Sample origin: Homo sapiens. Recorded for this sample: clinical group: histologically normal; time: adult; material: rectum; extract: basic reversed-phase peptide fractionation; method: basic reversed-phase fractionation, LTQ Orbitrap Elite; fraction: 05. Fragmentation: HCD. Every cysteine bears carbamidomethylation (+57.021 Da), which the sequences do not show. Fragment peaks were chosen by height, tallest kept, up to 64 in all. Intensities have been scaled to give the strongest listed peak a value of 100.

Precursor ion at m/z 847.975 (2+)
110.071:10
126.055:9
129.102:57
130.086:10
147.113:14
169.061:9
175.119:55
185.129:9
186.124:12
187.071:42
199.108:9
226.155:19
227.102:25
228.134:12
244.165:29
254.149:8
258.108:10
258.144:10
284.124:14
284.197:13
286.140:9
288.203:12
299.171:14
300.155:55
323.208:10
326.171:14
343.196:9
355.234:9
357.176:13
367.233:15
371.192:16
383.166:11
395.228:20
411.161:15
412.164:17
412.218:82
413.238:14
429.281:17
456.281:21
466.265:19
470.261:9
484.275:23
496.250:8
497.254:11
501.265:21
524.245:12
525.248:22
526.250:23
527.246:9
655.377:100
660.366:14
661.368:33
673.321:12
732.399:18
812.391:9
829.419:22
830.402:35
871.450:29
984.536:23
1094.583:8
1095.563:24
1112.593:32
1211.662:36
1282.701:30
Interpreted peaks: 655.377 y6 | 412.218 internal PEGK | 129.102 y1-H2O | 300.155 b3 | 187.071 b2 | 1211.662 y11 | 1112.593 y10 | 1282.701 y12 | 244.165 y2 | 871.450 y8 | 227.102 internal PE | 1095.563 y10-NH3 | 484.275 b5 | 984.536 y9 | 456.281 a5 | 395.228 b4-H2O | 466.265 b5-H2O | 226.155 y2-H2O | 429.281 y4 | 284.124 internal PEG | 413.238 b4 | 299.171 internal AVQ | 147.113 y1 | 284.197 internal GLL | 186.124 internal GK | 228.134 internal VQ | 130.086 y1-NH3 | 169.061 b2-H2O | 355.234 y3-NH3 | 185.129 internal LA | 343.196 internal QIT | 199.108 internal PE-CO | 1094.583 y10-H2O
Peptide matches:
- EGLLAVQITDPEGKPK	99%
Bonds covered: 11 of 15
Taxon: Homo sapiens
Residues whose order the peaks leave open: E1-G2, T9-D10, P11-E12, G13-K14